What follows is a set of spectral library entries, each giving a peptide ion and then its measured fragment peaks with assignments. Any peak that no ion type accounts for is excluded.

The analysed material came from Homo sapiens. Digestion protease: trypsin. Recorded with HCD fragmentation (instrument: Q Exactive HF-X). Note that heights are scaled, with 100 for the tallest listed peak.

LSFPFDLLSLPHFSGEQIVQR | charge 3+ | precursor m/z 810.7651
173.128 20 a2
175.119 23 y1
201.122 34 b2
330.178 16 b3-H2O
360.152 46 int PFD
445.241 14 b4
473.236 21 int PFDL
586.317 13 int PFDLL
626.348 14 y5-NH3
649.337 57 y11++
673.354 15 int PFDLLS
695.029 26 y18+++
695.362 39 y18+++ isotope
749.386 22 y13++
805.929 17 y14++
916.467 39 y8
919.985 25 y16++
920.481 41 y16++ isotope
1042.038 47 y18++
1063.548 34 y9
1297.661 100 y11
1497.777 17 y13
Conf.: 0.99

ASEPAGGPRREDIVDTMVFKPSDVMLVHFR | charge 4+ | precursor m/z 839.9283
245.076 11 int ED
276.169 28 int FK
459.244 18 y3
558.315 20 y4
600.812 64 y10++
612.290 33 b12++
664.859 14 y11++
671.394 22 y5
752.042 12 b21+++
775.877 40 b15++
776.384 44 b15++ isotope
802.434 34 y6
823.391 14 b9
826.404 13 b16++
835.676 21 prec-NH3++++
891.920 38 b17++
901.499 19 y7
941.462 65 b18++
1014.997 81 b19++
1016.518 32 y8
1079.039 76 b20++
1103.559 19 y9
1200.610 100 y10
Conf.: 0.99